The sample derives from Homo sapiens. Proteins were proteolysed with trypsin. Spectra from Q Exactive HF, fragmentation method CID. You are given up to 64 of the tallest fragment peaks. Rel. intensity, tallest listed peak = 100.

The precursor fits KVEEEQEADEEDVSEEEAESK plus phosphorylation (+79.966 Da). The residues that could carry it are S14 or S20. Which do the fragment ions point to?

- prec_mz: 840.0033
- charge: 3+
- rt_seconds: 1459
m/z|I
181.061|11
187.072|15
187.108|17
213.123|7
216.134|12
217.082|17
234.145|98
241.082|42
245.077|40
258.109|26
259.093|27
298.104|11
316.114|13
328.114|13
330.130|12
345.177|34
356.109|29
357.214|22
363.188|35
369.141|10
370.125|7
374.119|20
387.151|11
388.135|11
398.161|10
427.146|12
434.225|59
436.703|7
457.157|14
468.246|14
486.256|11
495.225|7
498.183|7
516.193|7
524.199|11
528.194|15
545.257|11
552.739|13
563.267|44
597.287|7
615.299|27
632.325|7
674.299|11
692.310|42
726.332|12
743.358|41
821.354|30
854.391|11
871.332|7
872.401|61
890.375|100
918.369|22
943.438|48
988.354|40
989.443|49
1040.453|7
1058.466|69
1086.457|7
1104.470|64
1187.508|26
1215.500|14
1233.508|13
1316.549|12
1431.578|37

Placement on S14 fits y2+ at 234.145, y4+ at 434.225 and y5+ at 563.267; placement on S20 does not. Site assignment: S14 (KVEEEQEADEEDVS[Phospho]EEEAESK).

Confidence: firm
Peaks accounted for: {"y2+": 234.145, "y3+": 363.188, "y4+": 434.225, "y5+": 563.267, "y6+": 692.310, "y7+": 821.354, "y8+": 988.354, "b3+": 357.214, "b4+": 486.256, "b5+": 615.299, "b6+": 743.358, "b7+": 872.401, "b7++": 436.703, "b8+": 943.438, "b9+": 1058.466, "b10+": 1187.508, "b11+": 1316.549, "b12+": 1431.578, "y2-H2O+": 216.134, "y3-H2O+": 345.177, "y5-H2O+": 545.257, "y6-H2O+": 674.299, "y8-H3PO4+": 890.375, "y9-H3PO4+": 989.443, "y9-H3PO4++": 495.225, "y10-H3PO4+": 1104.470, "y10-H3PO4++": 552.739, "y11-H3PO4+": 1233.508, "b4-H2O+": 468.246, "b5-H2O+": 597.287, "b6-NH3+": 726.332, "b7-H2O+": 854.391, "b9-H2O+": 1040.453, "int(AD)": 187.072, "int(ES)": 217.082, "int(EE-H2O)": 241.082, "int(DE)": 245.077, "int(EQ)": 258.109, "int(EE)": 259.093, "int(EAD-H2O)": 298.104, "int(EAD)": 316.114, "int(EEA)": 330.130, "int(DEE-H2O)": 356.109, "int(EEQ-H2O)": 369.141, "int(EEE-H2O)": 370.125, "int(DEE)": 374.119, "int(EEQ)": 387.151, "int(EEE)": 388.135, "int(EEEQ)": 516.193}